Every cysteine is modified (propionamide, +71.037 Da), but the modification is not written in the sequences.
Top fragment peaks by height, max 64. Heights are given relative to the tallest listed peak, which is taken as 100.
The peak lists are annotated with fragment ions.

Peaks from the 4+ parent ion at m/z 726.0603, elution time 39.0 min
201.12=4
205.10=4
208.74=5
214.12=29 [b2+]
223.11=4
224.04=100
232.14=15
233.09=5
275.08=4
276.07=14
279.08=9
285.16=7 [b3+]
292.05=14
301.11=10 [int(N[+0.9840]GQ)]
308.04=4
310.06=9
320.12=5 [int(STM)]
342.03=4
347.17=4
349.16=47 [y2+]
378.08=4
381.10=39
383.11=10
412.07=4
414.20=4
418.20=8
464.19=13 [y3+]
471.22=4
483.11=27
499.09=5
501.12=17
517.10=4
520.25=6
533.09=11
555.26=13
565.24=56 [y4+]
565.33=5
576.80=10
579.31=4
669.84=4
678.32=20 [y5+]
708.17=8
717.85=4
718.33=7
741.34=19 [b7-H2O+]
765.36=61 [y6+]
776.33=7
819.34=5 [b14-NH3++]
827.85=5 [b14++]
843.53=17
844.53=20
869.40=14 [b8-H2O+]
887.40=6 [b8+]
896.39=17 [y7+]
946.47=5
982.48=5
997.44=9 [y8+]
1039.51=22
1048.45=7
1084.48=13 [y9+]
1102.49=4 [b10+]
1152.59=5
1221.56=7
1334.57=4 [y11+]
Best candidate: NVACKN[+0.9840]GQTNCYQSYSTMSITDCR
Assignment confidence: 0.70
Runners-up: NVACKNGQ[+0.9840]TNCYQSYSTMSITDCR (prob. 0.15); NVACKNGQTN[+0.9840]CYQSYSTMSITDCR (prob. 0.05)
The fragments leave the site open.
Source protein: Ribonuclease pancreatic (RNASE1, P61823); Species: Bos taurus

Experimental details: Origin (species): Mus musculus. Recorded for this sample: strain: NIH-3T3; material: fibroblast cells; treatment: retroviral transduction of ARHGAP36-LAP; time: 24 hours after transduction; medium: DMEM with 10% calf serum; extract: LAP tandem affinity purification (anti-GFP and S-protein beads), on-bead digest. The proteins were cleaved with trypsin.